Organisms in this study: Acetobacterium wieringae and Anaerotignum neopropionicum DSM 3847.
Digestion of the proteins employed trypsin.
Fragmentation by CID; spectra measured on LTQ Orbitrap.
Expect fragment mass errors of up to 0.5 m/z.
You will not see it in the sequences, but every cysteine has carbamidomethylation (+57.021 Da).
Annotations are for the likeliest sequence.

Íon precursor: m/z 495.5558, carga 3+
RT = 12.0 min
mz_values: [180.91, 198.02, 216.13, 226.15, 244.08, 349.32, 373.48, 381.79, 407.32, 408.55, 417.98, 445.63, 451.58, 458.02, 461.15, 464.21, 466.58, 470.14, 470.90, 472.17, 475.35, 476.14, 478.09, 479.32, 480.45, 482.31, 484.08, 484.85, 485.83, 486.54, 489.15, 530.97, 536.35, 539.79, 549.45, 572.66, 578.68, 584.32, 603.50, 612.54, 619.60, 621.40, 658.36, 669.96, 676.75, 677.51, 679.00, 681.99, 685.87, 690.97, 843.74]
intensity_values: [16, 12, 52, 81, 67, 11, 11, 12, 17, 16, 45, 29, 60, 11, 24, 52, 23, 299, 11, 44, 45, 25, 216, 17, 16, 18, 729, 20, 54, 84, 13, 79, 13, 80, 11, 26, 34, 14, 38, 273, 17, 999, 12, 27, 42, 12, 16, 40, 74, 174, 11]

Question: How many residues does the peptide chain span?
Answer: Number of residues: 11.

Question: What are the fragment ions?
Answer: 216.13 -> a2 | 226.15 -> b2-H2O | 244.08 -> b2 | 417.98 -> y6²⁺ | 475.35 -> y7²⁺ | 539.79 -> y8²⁺ | 612.54 -> y9-H2O²⁺ | 621.40 -> y9²⁺ | 669.96 -> b10²⁺ | 685.87 -> y10²⁺

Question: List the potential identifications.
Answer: NEYEDHIYHHK (99%)